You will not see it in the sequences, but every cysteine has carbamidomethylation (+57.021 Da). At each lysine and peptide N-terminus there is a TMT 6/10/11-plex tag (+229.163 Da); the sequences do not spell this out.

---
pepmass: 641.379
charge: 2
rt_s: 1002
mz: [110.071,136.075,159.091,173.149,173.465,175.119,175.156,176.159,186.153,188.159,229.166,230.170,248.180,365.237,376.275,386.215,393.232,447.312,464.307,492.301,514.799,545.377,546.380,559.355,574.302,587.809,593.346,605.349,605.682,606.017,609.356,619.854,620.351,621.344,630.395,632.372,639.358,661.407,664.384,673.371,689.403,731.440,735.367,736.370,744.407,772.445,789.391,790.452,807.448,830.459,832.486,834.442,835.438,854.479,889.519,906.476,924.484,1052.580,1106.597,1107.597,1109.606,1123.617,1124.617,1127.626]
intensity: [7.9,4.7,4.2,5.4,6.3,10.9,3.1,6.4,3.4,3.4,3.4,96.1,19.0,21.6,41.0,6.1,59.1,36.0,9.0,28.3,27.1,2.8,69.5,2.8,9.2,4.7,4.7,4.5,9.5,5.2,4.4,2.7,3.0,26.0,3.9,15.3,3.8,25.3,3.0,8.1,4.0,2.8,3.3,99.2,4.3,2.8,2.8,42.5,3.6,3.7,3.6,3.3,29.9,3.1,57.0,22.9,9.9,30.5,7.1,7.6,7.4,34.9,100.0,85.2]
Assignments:
376.275: y1+ +K
447.312: y2+ +A
546.380: y3+ +V
661.407: y4+ +D
790.452: y5+ +E
889.519: y6+ +V
393.232: b1+ +Y
492.301: b2+ +V
621.344: b3+ +E
736.370: b4+ +D
835.438: b5+ +V
906.476: b6+ +A
772.445: y5-H2O+
365.237: a1+
464.307: a2+
593.346: a3+
807.448: a5+
632.372: prec-H2O++
136.075: Y immonium
230.170: cleaved tag
Top hit: YVEDVAK, probability 90%
Modifications: only the fixed ones
Formula: C53[13C]8H98N10[15N]2O17
Matched intensity: 59%
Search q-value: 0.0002
Measured neutral mass: 1280.743 Da
Stretches of unproven order: none

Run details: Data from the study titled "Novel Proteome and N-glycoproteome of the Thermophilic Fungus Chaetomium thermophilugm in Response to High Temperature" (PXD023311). Biological source: Thermochaetoides thermophila. Protein digestion was performed with trypsin. Spectra were recorded on Q Exactive Plus using HCD fragmentation.